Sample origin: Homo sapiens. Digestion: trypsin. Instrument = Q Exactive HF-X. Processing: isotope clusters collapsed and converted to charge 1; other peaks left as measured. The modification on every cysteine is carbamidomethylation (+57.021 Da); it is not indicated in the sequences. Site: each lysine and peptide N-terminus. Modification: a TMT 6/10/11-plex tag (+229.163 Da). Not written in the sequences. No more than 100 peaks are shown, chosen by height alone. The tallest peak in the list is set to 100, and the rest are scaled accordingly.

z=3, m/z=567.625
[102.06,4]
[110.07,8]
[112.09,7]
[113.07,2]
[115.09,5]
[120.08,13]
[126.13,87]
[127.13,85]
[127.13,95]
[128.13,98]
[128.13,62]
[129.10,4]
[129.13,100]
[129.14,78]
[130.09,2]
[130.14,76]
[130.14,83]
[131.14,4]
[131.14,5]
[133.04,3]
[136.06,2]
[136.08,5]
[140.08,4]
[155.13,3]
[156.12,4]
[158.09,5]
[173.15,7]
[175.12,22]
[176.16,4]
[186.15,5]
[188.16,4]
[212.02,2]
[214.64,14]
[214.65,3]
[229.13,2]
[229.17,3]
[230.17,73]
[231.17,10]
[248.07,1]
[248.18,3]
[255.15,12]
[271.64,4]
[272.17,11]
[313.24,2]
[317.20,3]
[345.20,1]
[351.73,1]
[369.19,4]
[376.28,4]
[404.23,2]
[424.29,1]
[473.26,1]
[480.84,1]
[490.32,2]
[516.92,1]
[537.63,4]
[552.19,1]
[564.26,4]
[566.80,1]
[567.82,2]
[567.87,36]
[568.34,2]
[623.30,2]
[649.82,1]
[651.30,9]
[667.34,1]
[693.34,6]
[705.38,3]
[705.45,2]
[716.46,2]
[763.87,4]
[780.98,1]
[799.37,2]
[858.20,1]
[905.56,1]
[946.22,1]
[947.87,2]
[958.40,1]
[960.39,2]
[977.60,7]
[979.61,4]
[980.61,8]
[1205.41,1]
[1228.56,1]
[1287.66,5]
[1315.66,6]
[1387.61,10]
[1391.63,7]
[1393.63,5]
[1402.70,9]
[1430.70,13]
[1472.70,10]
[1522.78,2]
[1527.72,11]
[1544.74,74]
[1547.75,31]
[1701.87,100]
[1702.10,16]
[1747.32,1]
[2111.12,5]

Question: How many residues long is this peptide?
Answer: Peptide length = 10 residues.

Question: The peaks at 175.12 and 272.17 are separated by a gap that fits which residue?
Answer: Subtraction gives 97.05, which matches the residue mass of proline (P) (97.05).

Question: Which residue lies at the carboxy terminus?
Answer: Residue: arginine (R).

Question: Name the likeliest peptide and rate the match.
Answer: SSCSFCKNPR
Confidence: 99%
Not ruled out: n/a

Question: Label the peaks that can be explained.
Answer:
* 112.09 = imm. R-NH3
* 120.08 = imm. F
* 126.13 = reporter ion
* 127.13 = reporter ion
* 127.13 = reporter ion
* 128.13 = reporter ion
* 128.13 = reporter ion
* 129.13 = reporter ion
* 129.14 = reporter ion
* 130.14 = reporter ion
* 130.14 = reporter ion
* 131.14 = reporter ion
* 131.14 = reporter ion
* 133.04 = imm. C(cam)
* 158.09 = y1-NH3
* 175.12 = y1
* 230.17 = intact tag
* 231.17 = intact tag isotope
* 255.15 = y2-NH3
* 272.17 = y2
* 317.20 = b1
* 369.19 = y3-NH3
* 404.23 = b2
* 564.26 = b3
* 623.30 = a4
* 649.82 = b7-NH3++
* 651.30 = b4
* 958.40 = b6
* 1287.66 = a7
* 1315.66 = b7

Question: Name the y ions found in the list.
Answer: y1 and y2.

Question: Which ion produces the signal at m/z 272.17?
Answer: m/z 272.17: y2, the last 2 residues (PR), charge 1+.

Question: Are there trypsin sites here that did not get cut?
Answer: Yes, 1; the enzyme did not cut after K7.

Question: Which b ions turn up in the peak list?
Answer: b1, b2, b3, b4, b6 and b7.